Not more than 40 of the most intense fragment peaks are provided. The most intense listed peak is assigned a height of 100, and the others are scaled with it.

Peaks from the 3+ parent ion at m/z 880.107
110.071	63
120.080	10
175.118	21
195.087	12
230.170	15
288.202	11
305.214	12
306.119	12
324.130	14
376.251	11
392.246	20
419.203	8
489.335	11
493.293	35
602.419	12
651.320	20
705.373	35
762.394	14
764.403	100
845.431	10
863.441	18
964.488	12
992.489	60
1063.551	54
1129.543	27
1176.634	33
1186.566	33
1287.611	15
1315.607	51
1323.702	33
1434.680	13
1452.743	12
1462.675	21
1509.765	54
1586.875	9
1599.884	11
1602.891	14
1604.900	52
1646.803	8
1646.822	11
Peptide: [+304.2071]-STPDGTEHGEFLALDLGGTNFR
Probability: 99%
Share of listed intensity explained: 85%; Bond coverage: 15 of 21; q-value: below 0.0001; Taxon: Mus musculus
Explained peaks:
mz,ion
175.12,y1
651.32,y6
764.40,y7
1063.55,y10
1176.63,y11
1323.70,y12
1452.74,y13
1509.77,y14
1646.82,y15
392.25,b1
493.29,b2
705.37,b4
762.39,b5
863.44,b6
992.49,b7
1129.54,b8
1186.57,b9
1315.61,b10
1462.68,b11
1646.80,b13
419.20,y3-17
845.43,b6-18
964.49,a7
1287.61,a10
1434.68,a11
195.09,int HG
306.12,int EHG-18
324.13,int EHG
110.07,immonium H
120.08,immonium F
305.21,tag ion

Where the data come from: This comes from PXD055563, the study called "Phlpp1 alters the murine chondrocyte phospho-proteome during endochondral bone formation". The sample was prepared from Mus musculus. Protease for the digest: trypsin. Instrument used: Orbitrap Fusion Lumos.